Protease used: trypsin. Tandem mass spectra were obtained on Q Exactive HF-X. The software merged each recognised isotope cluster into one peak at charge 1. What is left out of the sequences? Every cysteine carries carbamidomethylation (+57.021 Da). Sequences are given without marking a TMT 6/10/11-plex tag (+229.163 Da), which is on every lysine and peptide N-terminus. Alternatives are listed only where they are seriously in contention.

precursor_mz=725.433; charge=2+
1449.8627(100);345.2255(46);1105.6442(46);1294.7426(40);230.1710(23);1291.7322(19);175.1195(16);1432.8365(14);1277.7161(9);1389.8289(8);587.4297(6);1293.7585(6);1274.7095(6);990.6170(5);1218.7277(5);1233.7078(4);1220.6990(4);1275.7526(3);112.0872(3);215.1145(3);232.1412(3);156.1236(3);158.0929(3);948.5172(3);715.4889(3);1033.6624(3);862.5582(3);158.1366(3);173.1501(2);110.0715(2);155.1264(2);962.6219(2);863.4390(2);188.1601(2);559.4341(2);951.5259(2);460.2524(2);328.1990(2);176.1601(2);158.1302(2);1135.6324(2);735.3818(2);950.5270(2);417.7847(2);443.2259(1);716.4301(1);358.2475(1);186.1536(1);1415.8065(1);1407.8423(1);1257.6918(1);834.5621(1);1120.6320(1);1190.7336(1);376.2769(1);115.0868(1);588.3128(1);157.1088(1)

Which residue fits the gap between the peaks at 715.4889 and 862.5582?
Spacing 147.0693 -> phenylalanine (F), residue mass 147.0684.

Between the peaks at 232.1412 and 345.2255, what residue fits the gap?
For a gap of 113.0843, the match is leucine or isoleucine (L/I), with residue mass 113.0841.

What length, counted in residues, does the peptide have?
Number of residues: 8.

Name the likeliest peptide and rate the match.
KQFQDLGR
Probability: 0.99
Next best: none found

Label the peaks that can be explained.
175.1195 = y1; 232.1412 = y2; 345.2255 = y3; 460.2524 = y4; 588.3128 = y5; 735.3818 = y6; 863.4390 = y7; 587.4297 = b1; 715.4889 = b2; 862.5582 = b3; 990.6170 = b4; 1105.6442 = b5; 1218.7277 = b6; 1275.7526 = b7; 157.1088 = y1-H2O; 158.0929 = y1-NH3; 215.1145 = y2-NH3; 328.1990 = y3-NH3; 443.2259 = y4-NH3; 559.4341 = a1; 834.5621 = a3; 962.6219 = a4; 1190.7336 = a6; 716.4301 = prec-H2O++; 1449.8627 = prec; 112.0872 = immonium R-NH3; 230.1710 = cleaved tag

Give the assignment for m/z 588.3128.
Identity of m/z 588.3128: y5 - the last 5 residues (QDLGR), charge 1+.

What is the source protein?
Probable ATP-dependent RNA helicase DDX23 (DDX23, Q9BUQ8), residues 196 to 203.